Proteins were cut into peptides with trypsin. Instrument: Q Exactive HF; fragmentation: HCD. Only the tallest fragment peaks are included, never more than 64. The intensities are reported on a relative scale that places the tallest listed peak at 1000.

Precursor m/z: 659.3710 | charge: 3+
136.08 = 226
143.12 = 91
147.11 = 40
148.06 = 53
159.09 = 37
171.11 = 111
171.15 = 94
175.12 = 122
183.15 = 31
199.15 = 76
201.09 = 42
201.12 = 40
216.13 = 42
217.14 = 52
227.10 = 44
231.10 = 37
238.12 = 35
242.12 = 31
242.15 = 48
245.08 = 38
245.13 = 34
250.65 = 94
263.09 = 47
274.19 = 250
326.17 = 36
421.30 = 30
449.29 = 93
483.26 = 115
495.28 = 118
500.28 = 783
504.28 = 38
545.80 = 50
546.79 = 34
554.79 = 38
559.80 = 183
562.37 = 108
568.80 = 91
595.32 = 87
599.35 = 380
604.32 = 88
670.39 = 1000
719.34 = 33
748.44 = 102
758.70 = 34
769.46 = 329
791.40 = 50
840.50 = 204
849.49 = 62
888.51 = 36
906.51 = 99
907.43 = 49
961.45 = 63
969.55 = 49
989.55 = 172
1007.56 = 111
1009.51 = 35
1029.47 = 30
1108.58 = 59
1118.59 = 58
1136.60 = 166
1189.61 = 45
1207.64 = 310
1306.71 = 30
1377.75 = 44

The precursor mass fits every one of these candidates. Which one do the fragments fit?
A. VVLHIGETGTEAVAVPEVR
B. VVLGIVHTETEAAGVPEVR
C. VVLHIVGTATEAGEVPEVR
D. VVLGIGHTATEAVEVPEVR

Which one? A, VVLHIGETGTEAVAVPEVR. The number of matched b and y ions is 23 for A, 7 for B, 9 for C and 7 for D.

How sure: almost certain, 99%
Explained peaks: 175.12 y1 | 274.19 y2 | 500.28 y4 | 250.65 y4++ | 599.35 y5 | 670.39 y6 | 769.46 y7 | 840.50 y8 | 969.55 y9 | 199.15 b2 | 449.29 b4 | 562.37 b5 | 748.44 b7 | 849.49 b8 | 906.51 b9 | 1007.56 b10 | 504.28 b10++ | 1136.60 b11 | 568.80 b11++ | 1207.64 b12 | 604.32 b12++ | 1306.71 b13 | 1377.75 b14 | 483.26 y4-NH3 | 989.55 b10-H2O | 495.28 b10-H2O++ | 1118.59 b11-H2O | 559.80 b11-H2O++ | 595.32 b12-H2O++ | 171.15 a2 | 143.12 int(IG-CO) | 171.11 int(IG) | 201.09 int(EA) | 227.10 int(PE) | 231.10 int(ET) | 242.15 int(AVA) | 326.17 int(VPE)